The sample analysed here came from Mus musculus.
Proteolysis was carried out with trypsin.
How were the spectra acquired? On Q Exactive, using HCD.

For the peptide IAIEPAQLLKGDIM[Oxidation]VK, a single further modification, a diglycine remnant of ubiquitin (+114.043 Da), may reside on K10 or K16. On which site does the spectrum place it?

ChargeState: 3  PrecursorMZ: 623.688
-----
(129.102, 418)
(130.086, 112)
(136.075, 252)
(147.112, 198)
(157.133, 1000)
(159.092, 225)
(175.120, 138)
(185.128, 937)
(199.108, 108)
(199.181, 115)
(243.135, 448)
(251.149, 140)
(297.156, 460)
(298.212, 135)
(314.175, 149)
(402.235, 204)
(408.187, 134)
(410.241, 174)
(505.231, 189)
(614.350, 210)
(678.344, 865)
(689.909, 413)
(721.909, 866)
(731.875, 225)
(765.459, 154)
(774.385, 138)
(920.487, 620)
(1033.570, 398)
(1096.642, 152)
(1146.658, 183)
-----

Modified at K10: IAIEPAQLLK[GG]GDIM[Oxidation]VK. y1 at 147.112 and y6 at 678.344 will fit K10 but will not fit K16.

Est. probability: 99%
Fragment ions: a2 (157.133), b2 (185.128), y12++ (721.909), y6 (678.344), y7 (920.487), internal PAQ (297.156), internal IE (243.135), y1-H2O (129.102), y12-CH4SO++ (689.909), y8 (1033.570), y6-CH4SO (614.350), y1 (147.112), y9 (1146.658), internal PAQL (410.241), internal PAQLLK[GG] (765.459), b3 (298.212), y1-NH3 (130.086)